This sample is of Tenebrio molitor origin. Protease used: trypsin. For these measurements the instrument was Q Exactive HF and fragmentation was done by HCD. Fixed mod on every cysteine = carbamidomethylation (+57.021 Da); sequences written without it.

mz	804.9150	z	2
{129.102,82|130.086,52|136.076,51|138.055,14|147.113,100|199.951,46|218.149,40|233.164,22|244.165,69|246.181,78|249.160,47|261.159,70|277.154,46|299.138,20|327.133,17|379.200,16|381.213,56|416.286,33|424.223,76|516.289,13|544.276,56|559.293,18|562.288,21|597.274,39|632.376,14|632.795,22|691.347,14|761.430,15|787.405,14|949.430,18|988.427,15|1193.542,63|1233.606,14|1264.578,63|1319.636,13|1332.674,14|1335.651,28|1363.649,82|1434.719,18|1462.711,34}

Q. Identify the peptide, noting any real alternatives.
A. IYVNSDRETDAVVK (confidence 99%)

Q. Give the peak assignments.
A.
147.11	y_1
246.18	y_2
416.29	y_4
1233.61	y_11
1332.67	y_12
277.15	b_2
1193.54	b_10
597.27	b_10²⁺
1264.58	b_11
632.80	b_11²⁺
1363.65	b_12
1462.71	b_13
129.10	y_1-H2O
130.09	y_1-NH3
249.16	a_2
1335.65	a_12
1434.72	a_13
136.08	Y immonium

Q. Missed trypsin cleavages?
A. It contains 1, located after R7.

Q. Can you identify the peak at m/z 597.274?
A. m/z 597.274 corresponds to b_10²⁺, i.e. the first 10 residues (IYVNSDRETD), charge 2+.